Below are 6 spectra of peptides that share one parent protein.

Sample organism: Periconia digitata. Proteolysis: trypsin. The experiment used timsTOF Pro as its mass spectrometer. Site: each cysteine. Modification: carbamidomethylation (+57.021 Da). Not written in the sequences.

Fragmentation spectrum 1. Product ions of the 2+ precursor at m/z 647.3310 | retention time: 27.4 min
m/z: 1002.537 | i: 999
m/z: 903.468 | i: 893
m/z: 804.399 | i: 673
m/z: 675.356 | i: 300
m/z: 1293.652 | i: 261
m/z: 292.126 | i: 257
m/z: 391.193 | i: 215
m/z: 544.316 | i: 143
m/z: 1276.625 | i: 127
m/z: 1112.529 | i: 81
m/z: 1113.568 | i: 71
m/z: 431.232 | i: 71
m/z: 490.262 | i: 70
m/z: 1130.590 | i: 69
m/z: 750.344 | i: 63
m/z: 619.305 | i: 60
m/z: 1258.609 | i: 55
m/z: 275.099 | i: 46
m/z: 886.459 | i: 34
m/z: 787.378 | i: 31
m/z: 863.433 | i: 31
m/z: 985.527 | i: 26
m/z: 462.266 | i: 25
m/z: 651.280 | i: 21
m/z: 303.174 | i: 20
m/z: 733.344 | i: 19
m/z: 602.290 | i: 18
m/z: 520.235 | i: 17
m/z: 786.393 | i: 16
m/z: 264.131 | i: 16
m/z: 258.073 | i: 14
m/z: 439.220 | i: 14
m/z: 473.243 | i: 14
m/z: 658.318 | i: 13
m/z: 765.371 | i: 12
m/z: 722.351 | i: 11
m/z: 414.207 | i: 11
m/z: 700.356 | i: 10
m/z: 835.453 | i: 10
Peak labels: 303.174 (y2 +QR) | 431.232 (y3 +Q) | 544.316 (y4 +L) | 675.356 (y5 +M) | 804.399 (y6 +E) | 903.468 (y7 +V) | 1002.537 (y8 +V) | 1130.590 (y9 +Q) | 292.126 (b2 +YQ) | 391.193 (b3 +V) | 490.262 (b4 +V) | 619.305 (b5 +E) | 750.344 (b6 +M) | 863.433 (b7 +L) | 414.207 (y3-NH3) | 786.393 (y6-H2O) | 787.378 (y6-NH3) | 1113.568 (y9-NH3) | 275.099 (b2-NH3) | 473.243 (b4-NH3) | 264.131 (a2) | 462.266 (a4) | 722.351 (a6) | 1293.652 (precursor)
Top hit: YQVVEMLQQR
Posterior probability: 99%

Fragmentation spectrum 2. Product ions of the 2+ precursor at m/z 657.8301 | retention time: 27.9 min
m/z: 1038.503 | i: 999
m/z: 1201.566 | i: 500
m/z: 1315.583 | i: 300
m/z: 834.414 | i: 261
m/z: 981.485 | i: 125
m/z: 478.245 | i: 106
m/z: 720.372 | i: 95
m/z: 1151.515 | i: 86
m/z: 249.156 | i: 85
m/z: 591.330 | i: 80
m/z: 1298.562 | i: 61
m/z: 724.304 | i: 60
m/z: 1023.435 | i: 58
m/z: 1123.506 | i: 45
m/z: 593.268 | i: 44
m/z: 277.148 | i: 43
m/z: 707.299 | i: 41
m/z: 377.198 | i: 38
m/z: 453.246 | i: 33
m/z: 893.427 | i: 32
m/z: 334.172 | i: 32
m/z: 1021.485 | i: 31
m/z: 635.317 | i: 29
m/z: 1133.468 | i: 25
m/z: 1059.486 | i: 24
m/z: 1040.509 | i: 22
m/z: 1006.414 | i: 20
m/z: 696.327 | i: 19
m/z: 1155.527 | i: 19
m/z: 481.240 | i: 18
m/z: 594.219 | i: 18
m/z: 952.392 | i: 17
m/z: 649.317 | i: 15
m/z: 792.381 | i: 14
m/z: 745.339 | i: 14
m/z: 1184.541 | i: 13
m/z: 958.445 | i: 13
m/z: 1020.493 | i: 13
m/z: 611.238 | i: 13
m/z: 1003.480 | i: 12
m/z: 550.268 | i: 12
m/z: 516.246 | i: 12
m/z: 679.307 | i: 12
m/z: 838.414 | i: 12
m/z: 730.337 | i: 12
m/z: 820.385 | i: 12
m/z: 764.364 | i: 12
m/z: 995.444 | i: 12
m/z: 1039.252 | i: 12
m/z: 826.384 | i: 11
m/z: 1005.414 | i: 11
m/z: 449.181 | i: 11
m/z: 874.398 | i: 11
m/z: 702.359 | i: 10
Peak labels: 377.198 (y3 +TEK) | 478.245 (y4 +T) | 591.330 (y5 +I) | 720.372 (y6 +E) | 834.414 (y7 +N) | 981.485 (y8 +F) | 1038.503 (y9 +G) | 1201.566 (y10 +Y) | 334.172 (b3 +IYG) | 481.240 (b4 +F) | 702.359 (y6-H2O) | 1020.493 (y9-H2O) | 1184.541 (y10-NH3) | 707.299 (b6-NH3) | 820.385 (b7-NH3) | 1021.485 (b9-H2O) | 1151.515 (b10-NH3) | 249.156 (a2) | 453.246 (a4) | 649.317 (precursor-NH3^2)
Top hit: IYGFNEITTEK
Posterior probability: 99%

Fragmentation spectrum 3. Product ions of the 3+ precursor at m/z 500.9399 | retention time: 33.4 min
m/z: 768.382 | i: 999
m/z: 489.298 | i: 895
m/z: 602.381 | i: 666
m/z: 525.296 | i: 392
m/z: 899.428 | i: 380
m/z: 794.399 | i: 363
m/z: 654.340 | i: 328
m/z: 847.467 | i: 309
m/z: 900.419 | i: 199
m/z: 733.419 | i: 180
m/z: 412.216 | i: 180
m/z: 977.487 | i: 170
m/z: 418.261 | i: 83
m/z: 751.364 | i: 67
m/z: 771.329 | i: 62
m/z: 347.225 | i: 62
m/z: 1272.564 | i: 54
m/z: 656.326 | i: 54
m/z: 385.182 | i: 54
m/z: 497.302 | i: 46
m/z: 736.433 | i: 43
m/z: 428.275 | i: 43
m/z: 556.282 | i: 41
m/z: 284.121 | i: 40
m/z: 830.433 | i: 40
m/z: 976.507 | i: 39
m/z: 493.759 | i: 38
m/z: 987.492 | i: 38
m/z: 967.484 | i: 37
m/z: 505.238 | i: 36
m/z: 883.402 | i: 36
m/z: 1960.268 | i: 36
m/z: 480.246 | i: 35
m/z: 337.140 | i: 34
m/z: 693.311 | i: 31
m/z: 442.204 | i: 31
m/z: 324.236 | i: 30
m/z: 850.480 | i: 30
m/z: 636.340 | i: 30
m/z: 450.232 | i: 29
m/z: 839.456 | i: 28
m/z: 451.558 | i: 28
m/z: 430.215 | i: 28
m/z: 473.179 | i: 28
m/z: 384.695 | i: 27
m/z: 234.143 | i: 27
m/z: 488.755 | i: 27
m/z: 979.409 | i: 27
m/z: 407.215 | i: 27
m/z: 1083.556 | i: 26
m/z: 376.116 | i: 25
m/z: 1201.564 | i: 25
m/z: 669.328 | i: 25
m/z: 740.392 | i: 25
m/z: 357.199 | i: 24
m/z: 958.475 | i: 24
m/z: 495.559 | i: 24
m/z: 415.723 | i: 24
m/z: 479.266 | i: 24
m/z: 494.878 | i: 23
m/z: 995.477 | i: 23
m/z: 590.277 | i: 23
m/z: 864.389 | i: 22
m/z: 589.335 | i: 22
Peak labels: 234.143 (y2 +SK) | 347.225 (y3 +L) | 418.261 (y4 +A) | 489.298 (y5 +A) | 602.381 (y6 +I) | 733.419 (y7 +M) | 847.467 (y8 +N) | 976.507 (y9 +E) | 488.755 (y9^2) | 412.216 (b4) | 525.296 (b5 +I) | 654.340 (b6 +E) | 768.382 (b7 +N) | 384.695 (b7^2) | 899.428 (b8 +M) | 1083.556 (b10 +IA) | 830.433 (y8-NH3) | 415.723 (y8-NH3^2) | 480.246 (y9-NH3^2) | 751.364 (b7-NH3) | 995.477 (b9-NH3) | 669.328 (b13-NH3^2) | 497.302 (a5) | 740.392 (a7) | 284.121 (DPA internal)
Top hit: KDPAIENMIAALSK
Posterior probability: 99%

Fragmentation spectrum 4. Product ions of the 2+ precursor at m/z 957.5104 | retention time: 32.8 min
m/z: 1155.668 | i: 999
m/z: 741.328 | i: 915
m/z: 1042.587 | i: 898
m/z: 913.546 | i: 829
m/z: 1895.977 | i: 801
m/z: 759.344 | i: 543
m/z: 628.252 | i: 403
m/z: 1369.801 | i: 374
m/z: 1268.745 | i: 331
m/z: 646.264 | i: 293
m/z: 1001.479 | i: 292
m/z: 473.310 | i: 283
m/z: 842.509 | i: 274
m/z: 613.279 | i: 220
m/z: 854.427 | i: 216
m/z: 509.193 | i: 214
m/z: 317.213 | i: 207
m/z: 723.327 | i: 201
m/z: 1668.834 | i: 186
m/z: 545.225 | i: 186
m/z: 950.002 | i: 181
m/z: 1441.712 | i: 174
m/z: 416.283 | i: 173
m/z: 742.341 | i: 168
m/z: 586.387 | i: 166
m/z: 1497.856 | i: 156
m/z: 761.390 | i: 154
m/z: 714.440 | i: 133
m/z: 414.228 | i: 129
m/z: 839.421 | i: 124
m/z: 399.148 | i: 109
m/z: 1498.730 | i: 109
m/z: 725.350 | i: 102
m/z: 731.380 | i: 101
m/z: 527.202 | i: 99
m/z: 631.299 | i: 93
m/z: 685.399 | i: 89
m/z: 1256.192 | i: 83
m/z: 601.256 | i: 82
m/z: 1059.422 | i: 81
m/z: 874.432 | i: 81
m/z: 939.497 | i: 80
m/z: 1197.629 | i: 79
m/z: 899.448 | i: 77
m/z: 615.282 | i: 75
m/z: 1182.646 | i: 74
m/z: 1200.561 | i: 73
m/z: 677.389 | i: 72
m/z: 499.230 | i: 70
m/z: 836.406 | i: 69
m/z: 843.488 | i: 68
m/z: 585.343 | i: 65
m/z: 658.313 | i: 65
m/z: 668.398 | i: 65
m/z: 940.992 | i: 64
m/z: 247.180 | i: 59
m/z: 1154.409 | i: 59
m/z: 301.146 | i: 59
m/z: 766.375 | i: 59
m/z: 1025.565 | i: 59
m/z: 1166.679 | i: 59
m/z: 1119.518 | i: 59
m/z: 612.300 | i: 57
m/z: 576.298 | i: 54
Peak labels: 317.213 (y3 +AVK) | 416.283 (y4 +V) | 473.310 (y5 +G) | 586.387 (y6 +L) | 714.440 (y7 +Q) | 842.509 (y8 +Q) | 913.546 (y9 +A) | 1042.587 (y10 +E) | 1155.668 (y11 +I) | 1268.745 (y12 +I) | 1369.801 (y13 +T) | 685.399 (y13^2) | 1497.856 (y14 +Q) | 545.225 (b5) | 646.264 (b6 +T) | 759.344 (b7 +I) | 1001.479 (b9 +IE) | 1200.561 (b11 +AQ) | 1441.712 (b13 +QL) | 1498.730 (b14 +G) | 1668.834 (b16 +VA) | 1025.565 (y10-NH3) | 399.148 (b4-H2O) | 527.202 (b5-H2O) | 628.252 (b6-H2O) | 741.328 (b7-H2O) | 854.427 (b8-H2O)
Top hit: EDTAQTIIEAQQLGVAVK
Posterior probability: 99%

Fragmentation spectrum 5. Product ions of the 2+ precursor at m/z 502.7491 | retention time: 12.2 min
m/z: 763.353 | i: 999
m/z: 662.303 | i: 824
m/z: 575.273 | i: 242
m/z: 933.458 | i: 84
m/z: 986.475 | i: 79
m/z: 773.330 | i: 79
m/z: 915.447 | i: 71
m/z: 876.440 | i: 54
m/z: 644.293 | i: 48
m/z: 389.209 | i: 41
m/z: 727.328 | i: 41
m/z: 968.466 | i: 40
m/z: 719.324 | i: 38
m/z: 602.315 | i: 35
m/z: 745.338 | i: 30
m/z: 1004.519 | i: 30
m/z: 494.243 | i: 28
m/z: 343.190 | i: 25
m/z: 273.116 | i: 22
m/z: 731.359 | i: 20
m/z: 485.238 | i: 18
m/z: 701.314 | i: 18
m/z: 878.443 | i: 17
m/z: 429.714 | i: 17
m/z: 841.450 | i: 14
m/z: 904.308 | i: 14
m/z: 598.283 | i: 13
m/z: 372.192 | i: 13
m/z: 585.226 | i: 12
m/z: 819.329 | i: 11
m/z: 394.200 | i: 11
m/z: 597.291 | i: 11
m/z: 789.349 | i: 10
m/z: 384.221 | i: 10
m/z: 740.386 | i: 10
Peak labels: 389.209 (y3 +VDR) | 575.273 (y5 +AD) | 662.303 (y6 +S) | 763.353 (y7 +T) | 876.440 (y8 +L) | 933.458 (y9 +G) | 343.190 (b4) | 273.116 (y2-NH3) | 372.192 (y3-NH3) | 644.293 (y6-H2O) | 745.338 (y7-H2O) | 429.714 (y8-H2O^2) | 915.447 (y9-H2O) | 598.283 (b7-H2O) | 494.243 (precursor-NH3^2)
Top hit: AGLTSADVDR
Posterior probability: 99%

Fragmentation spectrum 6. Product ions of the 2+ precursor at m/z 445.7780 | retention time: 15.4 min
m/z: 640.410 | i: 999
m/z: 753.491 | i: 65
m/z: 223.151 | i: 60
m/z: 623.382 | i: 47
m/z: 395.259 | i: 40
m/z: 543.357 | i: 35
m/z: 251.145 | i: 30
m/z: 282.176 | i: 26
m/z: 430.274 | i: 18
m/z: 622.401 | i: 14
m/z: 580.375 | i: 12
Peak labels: 430.274 (y4) | 543.357 (y5 +I) | 640.410 (y6 +P) | 753.491 (y7 +I) | 623.382 (y6-NH3) | 223.151 (a2)
Top hit: HIPIAIAR
Posterior probability: 99%

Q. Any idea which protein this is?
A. Plasma membrane ATPase (PDIGIT_LOCUS4221, A0A9W4U9B9).

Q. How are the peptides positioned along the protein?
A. AGLTSADVDR (94-103), IYGFNEITTEK (107-117), HIPIAIAR (365-372), EDTAQTIIEAQQLGVAVK (593-610), YQVVEMLQQR (668-677), KDPAIENMIAALSK (957-970).

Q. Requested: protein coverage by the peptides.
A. 7% of the protein: 71 of 998 residues.